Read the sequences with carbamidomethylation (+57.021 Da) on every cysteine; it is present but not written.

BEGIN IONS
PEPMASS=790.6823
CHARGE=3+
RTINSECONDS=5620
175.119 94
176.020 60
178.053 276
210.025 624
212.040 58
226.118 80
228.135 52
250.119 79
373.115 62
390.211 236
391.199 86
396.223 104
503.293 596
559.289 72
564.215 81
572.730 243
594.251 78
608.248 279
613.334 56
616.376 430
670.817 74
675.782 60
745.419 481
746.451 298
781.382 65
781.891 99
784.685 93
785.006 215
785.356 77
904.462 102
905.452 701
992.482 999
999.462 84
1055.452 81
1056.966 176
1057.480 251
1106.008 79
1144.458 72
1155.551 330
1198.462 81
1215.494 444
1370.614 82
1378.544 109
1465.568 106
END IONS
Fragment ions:
175.12  y1
390.21  y3
503.29  y4
616.38  y5
745.42  y6
905.45  y7
992.48  y8
1155.55  y9
1370.61  y12
999.46  y17++
1056.97  y18++
373.12  b3
1144.46  b10
572.73  b10++
1215.49  b11
608.25  b11++
1378.54  b12
1465.57  b13
564.22  b10-NH3++
1198.46  b11-NH3
784.69  prec-H2O+++
785.01  prec-NH3+++
226.12  internal PQ
228.14  internal IN
Best match: CPDMRPQDSGAYSCEIINTR, probability 0.99
Modified residues: only the fixed ones | Elemental formula: C95H152N30O35S3 | Error: +2.2 ppm | Explained intensity: 70% | Bond coverage: 12 of 19 | Residues the ladder does not order: C1-P2, M4-D8, S9-G10, N18-T19

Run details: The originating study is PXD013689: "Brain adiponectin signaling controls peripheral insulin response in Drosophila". Sample from Drosophila melanogaster. Sample conditions: material: whole larvae lysate; extract: anti-Myc immunoprecipitation. Digestion enzyme: trypsin. Acquisition instrument: Q Exactive.